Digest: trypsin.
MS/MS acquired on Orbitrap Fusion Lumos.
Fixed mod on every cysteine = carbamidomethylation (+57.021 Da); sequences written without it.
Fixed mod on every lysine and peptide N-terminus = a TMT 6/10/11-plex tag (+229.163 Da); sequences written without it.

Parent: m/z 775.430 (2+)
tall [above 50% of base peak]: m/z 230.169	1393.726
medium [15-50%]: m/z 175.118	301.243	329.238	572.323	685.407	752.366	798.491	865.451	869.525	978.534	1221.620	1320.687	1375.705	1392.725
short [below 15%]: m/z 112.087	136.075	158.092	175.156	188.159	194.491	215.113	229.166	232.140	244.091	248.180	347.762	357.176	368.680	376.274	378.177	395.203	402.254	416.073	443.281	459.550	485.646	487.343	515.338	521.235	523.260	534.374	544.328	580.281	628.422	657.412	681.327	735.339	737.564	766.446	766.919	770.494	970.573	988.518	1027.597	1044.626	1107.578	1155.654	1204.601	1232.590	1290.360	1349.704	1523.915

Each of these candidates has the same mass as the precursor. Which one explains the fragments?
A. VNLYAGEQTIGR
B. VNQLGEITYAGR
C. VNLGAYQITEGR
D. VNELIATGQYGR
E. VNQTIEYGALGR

VNELIATGQYGR (D).

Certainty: 0.99
Explained peaks: 112.09 (imm(R-NH3)), 136.08 (imm(Y)), 158.09 (y1-NH3), 175.12 (y1), 215.11 (y2-NH3), 230.17 (intact tag), 232.14 (y2), 244.09 (NE internal), 301.24 (a1), 329.24 (b1), 357.18 (NEL internal), 378.18 (y3-NH3), 395.20 (y3), 443.28 (b2), 523.26 (y4), 544.33 (a3), 572.32 (b3), 580.28 (y5), 657.41 (a4), 681.33 (y6), 685.41 (b4), 735.34 (y7-NH3), 752.37 (y7), 766.92 (precursor-NH3++), 770.49 (a5), 798.49 (b5), 865.45 (y8), 869.53 (b6), 970.57 (b7), 978.53 (y9), 1027.60 (b8), 1107.58 (y10), 1155.65 (b9), 1204.60 (y11-NH3), 1221.62 (y11)